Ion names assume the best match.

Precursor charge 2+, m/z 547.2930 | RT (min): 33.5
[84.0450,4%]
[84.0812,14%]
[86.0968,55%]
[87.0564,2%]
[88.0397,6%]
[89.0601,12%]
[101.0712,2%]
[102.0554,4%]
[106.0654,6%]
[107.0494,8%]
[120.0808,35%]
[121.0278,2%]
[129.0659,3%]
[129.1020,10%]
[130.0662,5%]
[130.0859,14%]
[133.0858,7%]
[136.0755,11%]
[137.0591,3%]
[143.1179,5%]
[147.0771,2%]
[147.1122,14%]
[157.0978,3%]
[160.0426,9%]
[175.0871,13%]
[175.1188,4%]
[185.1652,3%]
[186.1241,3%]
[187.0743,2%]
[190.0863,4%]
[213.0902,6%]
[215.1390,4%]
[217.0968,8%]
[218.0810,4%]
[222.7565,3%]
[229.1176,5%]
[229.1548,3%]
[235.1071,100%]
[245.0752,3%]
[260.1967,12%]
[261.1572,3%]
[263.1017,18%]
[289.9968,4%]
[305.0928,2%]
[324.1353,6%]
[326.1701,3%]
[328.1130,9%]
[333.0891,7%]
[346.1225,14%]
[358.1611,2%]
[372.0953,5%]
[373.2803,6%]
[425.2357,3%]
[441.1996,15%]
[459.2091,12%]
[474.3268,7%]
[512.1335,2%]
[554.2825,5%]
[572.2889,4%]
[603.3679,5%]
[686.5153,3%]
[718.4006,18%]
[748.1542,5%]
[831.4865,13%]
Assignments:
147.1122  y1
260.1967  y2
373.2803  y3
474.3268  y4
603.3679  y5
718.4006  y6
831.4865  y7
263.1017  b2
129.1020  y1-H2O
130.0859  y1-NH3
229.1548  y4-NH3^2
88.0397  a1
235.1071  a2
215.1390  internal TL
229.1176  internal LD
245.0752  internal DE
261.1572  internal FL
328.1130  internal DET-H2O
346.1225  internal DET
358.1611  internal LDE
459.2091  internal LDET
84.0450  imm(E-H2O)
84.0812  imm(K-NH3)
86.0968  imm(L/I)
102.0554  imm(E)
120.0808  imm(F)
Likeliest peptide: DFLDETLIK
Reliability: 99%
Formula: C50H80N10O17; Monoisotopic mass: 1092.5703 Da; Error: +1.1 ppm; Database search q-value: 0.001; Source protein: AAR2 protein, putative (PF3D7_1305400, Q8IER1); Position in protein: 253-261; Species: Plasmodium falciparum; Residues the ladder does not order: D1-F2

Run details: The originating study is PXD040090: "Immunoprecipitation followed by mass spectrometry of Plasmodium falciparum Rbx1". The sample was taken from Plasmodium falciparum 3D7. Sample details: treatment: Myc-Trap immunoprecipitation; extract: anti-Myc immunoprecipitate eluate. Enzyme used for proteolysis: trypsin. Recorded with HCD fragmentation (instrument: Q Exactive HF).